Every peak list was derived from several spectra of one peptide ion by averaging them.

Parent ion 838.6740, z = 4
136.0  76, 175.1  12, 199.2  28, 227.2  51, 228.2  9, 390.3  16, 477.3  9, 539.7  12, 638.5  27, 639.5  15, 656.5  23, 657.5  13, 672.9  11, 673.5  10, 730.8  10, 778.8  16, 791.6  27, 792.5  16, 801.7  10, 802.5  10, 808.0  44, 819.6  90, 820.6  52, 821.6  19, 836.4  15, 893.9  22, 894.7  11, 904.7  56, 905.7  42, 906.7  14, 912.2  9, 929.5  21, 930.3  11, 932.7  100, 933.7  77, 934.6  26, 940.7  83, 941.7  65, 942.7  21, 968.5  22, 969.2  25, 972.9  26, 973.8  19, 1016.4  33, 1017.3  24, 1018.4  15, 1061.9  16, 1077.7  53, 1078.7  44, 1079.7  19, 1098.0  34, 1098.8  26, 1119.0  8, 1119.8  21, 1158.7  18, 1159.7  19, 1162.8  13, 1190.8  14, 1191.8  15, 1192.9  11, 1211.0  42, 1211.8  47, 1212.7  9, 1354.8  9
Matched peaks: 175.1: y1 +R; 940.7: y8; 1077.7: y9 +H; 539.7: y9^2+; 1190.8: y10 +I; 778.8: y13^2+ +TTY; 836.4: y14^2+ +D; 893.9: y15^2+ +D; 929.5: y16^2+ +A; 972.9: y17^2+ +S; 1016.4: y18^2+ +S; 1098.0: y19^2+ +Y; 1211.0: y21^2+ +PE; 656.5: b6; 819.6: b7 +Y; 932.7: b8 +I; 1158.7: b10 +PE; 638.5: b6-18; 791.6: a7; 136.0: immonium Y; 657.5: b6 isotope; 820.6: b7 isotope; 1078.7: y9 isotope
Hits:
1. RLEAVSYIPEYSSADDTTYIHPEILELAR (confidence 99%)
Chemical formula: C150H231N37O50; Species: Zea mays

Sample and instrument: Sample source (organism): Zea mays. The peptide ions were fragmented by HCD. MS2 resolution: low (0.5 m/z tolerance).